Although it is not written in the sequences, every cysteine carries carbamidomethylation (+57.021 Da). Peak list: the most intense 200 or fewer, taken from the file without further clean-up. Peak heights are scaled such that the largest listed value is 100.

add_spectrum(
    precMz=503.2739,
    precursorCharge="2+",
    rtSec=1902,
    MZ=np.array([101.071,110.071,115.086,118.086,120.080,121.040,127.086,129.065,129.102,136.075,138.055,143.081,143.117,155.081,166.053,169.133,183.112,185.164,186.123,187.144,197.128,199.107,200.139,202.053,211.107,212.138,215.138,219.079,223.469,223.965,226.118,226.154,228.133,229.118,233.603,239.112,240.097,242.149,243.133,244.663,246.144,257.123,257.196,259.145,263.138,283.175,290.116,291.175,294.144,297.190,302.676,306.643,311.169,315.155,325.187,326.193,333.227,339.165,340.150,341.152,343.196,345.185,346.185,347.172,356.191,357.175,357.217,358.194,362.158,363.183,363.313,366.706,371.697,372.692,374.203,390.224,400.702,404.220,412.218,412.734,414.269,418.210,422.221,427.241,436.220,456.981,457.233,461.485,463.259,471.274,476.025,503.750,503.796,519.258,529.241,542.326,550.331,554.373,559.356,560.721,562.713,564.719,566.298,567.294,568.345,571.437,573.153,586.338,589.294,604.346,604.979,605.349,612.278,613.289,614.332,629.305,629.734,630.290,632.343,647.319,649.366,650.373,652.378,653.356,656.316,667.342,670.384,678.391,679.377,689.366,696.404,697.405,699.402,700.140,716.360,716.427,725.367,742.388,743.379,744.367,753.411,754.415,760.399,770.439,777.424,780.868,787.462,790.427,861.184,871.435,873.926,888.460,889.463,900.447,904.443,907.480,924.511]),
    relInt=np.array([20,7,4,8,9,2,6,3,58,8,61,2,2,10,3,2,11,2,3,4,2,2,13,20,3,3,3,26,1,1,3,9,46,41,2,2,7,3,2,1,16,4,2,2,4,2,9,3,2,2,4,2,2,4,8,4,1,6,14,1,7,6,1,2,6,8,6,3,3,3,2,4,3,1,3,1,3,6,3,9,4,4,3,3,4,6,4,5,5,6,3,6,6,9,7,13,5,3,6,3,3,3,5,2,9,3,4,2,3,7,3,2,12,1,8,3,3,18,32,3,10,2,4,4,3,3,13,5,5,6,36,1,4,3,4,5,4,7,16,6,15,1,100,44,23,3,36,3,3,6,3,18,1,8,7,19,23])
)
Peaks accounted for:
b_7 760.399
y_2-H2O 228.133
y_7-NH3 770.439
y_2-NH3 229.118
b_7-CH4SO 696.404
y_7 787.462
b_6 632.343
b_2 219.079
imm Q 101.071
b_8 888.460
y_2 246.144
b_7-NH3 743.379
b_2-CH4SO 155.081
b_3 290.116
b_5 519.258
b_6-CH4SO 568.345
y_1 118.086
TLQ-H2O internal 325.187
y_3-NH3 357.175
b_6-H2O 614.332
b_7-H2O 742.388
a_6 604.346
TLQ internal 343.196
b_8-NH3 871.435
p-CH4SO 2+ 471.274
y_3-H2O 356.191
y_6 716.427
b_4 418.210
AKTL internal 414.269
y_6-NH3 699.402
b_8-NH3 2+ 436.220
b_7-H2O 2+ 371.697
b_3-CH4SO 226.118
y_3 374.203
M[Oxidation]AK internal 347.172
a_6 13C 605.349
b_8 13C 889.463
b_7-CH4SO 13C 697.405
Assignment: AM[Oxidation]AKTLQQV
Est. probability: 0.99
Next best: none found
Molecular formula: C42H76N12O14S; Monoisotopic mass: 1004.5325 Da; Precursor error: +0.8 ppm; Cleavages seen: 7 of 8; Protein: Teashirt homolog 3 (TSHZ3, Q63HK5); Location: 171-179; Precursor neutral mass: 1004.533 Da; Residues whose order the peaks leave open: A1-M2

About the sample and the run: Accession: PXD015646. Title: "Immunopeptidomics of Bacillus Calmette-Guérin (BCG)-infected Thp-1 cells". The sample: organism: Homo sapiens infected with Mycobacterium bovis BCG; strain: THP-1; material: macrophage-like cells (PMA-differentiated); treatment: infection with BCG-GFP; extract: HLA class I-bound peptides (W6/32 immunoprecipitation); fraction: pooled even HPLC fractions. The peptides went into the measurement without being digested by a protease. Note that the instrument was Orbitrap Fusion Lumos.